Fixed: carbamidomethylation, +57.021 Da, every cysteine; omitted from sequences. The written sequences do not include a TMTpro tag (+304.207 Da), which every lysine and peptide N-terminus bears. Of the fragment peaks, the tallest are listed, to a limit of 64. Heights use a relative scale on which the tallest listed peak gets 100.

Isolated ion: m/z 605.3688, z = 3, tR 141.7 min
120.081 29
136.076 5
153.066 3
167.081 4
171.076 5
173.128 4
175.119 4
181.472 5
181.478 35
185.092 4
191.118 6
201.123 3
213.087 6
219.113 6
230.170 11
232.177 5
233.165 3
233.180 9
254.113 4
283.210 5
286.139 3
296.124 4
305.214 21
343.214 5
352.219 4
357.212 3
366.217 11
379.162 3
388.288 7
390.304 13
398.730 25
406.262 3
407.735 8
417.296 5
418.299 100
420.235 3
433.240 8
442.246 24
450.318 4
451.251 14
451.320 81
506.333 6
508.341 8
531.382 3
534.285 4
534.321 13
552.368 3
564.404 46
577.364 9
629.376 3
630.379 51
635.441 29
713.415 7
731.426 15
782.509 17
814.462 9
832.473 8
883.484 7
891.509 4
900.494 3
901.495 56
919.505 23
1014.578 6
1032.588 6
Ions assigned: 451.32 is y1, 564.40 is y2, 635.44 is y3, 782.51 is y4, 418.30 is b1, 630.38 is b3, 731.43 is b4, 832.47 is b5, 919.51 is b6, 1032.59 is b7, 713.42 is b4-H2O, 814.46 is b5-H2O, 901.50 is b6-H2O, 1014.58 is b7-H2O, 390.30 is a1, 891.51 is a6, 173.13 is int SI-CO, 185.09 is int PD-CO, 191.12 is int FA-CO, 201.12 is int SI, 213.09 is int PD, 219.11 is int FA, 120.08 is imm. F, 305.21 is tag ion
Call: LPDTTSIFALK
Confidence in the match: 99%
Other contenders: none
Formula: C72[13C]14H142N14[15N]4O23; Cleavages seen: 9 of 10; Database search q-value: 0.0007; Precursor neutral mass: 1813.085 Da; Stretches of unproven order: P2-D3

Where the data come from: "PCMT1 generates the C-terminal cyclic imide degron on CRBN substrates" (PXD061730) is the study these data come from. The study's record names Homo sapiens and Mus musculus. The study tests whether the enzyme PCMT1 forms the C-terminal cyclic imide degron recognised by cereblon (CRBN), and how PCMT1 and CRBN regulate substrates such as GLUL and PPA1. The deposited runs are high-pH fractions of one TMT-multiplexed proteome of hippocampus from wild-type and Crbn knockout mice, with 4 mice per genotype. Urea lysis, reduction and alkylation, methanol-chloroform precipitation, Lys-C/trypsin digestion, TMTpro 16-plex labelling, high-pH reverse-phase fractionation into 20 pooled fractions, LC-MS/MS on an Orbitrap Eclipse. Sample details: run type: fraction series; material: hippocampus; tmt channels: wild type and Crbn knockout mice (4 each); fraction: 7. Protein cleavage by trypsin. These are HCD spectra acquired on Orbitrap Eclipse.